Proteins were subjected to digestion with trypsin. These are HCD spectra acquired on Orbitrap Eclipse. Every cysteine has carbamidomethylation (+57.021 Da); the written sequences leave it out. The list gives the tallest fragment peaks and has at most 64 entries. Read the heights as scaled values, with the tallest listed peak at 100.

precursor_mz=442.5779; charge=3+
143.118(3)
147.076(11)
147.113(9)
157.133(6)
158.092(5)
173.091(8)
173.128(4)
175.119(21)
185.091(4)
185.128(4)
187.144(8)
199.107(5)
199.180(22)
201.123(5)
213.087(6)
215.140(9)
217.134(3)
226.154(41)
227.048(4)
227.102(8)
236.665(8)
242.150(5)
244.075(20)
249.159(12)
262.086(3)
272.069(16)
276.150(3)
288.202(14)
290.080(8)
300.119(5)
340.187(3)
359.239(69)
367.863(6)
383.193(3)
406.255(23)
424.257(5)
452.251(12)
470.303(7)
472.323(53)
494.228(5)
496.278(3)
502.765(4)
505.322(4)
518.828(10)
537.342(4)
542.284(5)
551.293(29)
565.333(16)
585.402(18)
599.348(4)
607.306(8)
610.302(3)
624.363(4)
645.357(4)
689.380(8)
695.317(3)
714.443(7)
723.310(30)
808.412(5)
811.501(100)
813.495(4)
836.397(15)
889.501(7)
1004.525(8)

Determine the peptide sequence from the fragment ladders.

The 3+ precursor ion, m/z 442.5779, has neutral mass 1324.712 Da.

y ions, from the C-terminus, starting at water plus a proton (19.018):
y1 175.119: +156.101 = R
y2 288.202: +113.083 = L/I
y3 359.239: +71.037 = A
y4 472.323: +113.084 = L/I
y5 585.402: +113.079 = L/I
y6 714.443: +129.041 = E
y7 811.501: +97.058 = P
Mass difference, last y ion to MH+: 514.22 = a stretch of undetermined residues

Combined: [514.22 Da]PELLALR. These steps give only the mass of each gap. Each L may be isoleucine.

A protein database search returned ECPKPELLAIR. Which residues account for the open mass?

514.22: EC(cam)PK, 514.221 by calculation
Its calculated mass is 1324.717 Da, and the precursor gives 1324.712.

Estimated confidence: 99%
Assignments: 175.119: y1+, 288.202: y2+, 359.239: y3+, 472.323: y4+, 236.665: y4++, 585.402: y5+, 714.443: y6+, 811.501: y7+, 406.255: y7++, 470.303: y8++, 518.828: y9++, 290.080: b2+, 158.092: y1-NH3+, 272.069: b2-H2O+, 723.310: b6-H2O+, 836.397: b7-H2O+, 262.086: a2+, 157.133: int LA-CO, 185.128: int LA, 199.107: int PE-CO, 226.154: int PK, 227.102: int PE, 340.187: int PEL, 452.251: int PKPE, 565.333: int PKPEL